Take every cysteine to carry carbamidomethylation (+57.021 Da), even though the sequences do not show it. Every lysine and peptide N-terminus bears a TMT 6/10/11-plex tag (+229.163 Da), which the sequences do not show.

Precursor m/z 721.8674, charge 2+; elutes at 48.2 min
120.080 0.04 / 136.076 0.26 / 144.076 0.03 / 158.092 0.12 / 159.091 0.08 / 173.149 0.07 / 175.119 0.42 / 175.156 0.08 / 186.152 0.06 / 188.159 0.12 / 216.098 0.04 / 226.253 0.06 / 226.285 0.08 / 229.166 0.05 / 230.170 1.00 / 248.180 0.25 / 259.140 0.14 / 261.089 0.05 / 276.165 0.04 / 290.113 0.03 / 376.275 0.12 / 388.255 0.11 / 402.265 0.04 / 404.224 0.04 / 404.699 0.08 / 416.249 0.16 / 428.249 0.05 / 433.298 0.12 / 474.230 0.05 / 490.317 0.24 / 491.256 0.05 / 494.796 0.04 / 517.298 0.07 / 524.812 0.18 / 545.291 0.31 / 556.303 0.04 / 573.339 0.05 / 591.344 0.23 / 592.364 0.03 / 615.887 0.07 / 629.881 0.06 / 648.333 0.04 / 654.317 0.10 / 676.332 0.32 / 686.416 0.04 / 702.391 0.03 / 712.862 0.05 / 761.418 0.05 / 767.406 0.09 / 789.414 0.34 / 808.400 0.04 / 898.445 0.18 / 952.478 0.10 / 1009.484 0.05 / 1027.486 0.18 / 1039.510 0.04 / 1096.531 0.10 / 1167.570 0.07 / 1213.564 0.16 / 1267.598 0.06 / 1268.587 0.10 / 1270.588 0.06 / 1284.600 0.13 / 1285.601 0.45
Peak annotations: 175.119 y1 | 276.165 y2 | 404.224 y4 | 491.256 y5 | 654.317 y6 | 767.406 y7 | 898.445 y8 | 1027.486 y9 | 416.249 b1 | 545.291 b2 | 676.332 b3 | 789.414 b4 | 952.478 b5 | 1039.510 b6 | 1096.531 b7 | 1167.570 b8 | 158.092 y1-NH3 | 259.140 y2-NH3 | 474.230 y5-NH3 | 1009.484 y9-H2O | 388.255 a1 | 517.298 a2 | 648.333 a3 | 761.418 a4 | 712.862 precursor-H2O²⁺ | 216.098 internal SGA | 261.089 internal EM | 136.076 imm Y | 159.091 imm W | 230.170 cleaved tag
Assignment: WEMIYSGATR
P(correct): 99%
Formula: C62[13C]4H100N15[15N]O18S | Error: -1.7 ppm | Explained intensity: 59% | Cleavages seen: 9 of 9 | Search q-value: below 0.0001 | Protein match: Fibronectin type-III domain-containing protein 3A (FNDC3A, Q9Y2H6) | Location: 612-621 | Species: Homo sapiens | Neutral mass: 1441.720 Da

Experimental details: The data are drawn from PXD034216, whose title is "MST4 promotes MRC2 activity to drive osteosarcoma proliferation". The sample comes from Homo sapiens. Sample details: strain: SaOS-2; material: osteosarcoma cells; tmt mix: MST4 overexpression and empty vector control, three replicates each. Peptides were produced with trypsin as the protease. The instrument was Orbitrap Fusion, and the fragmentation method was HCD.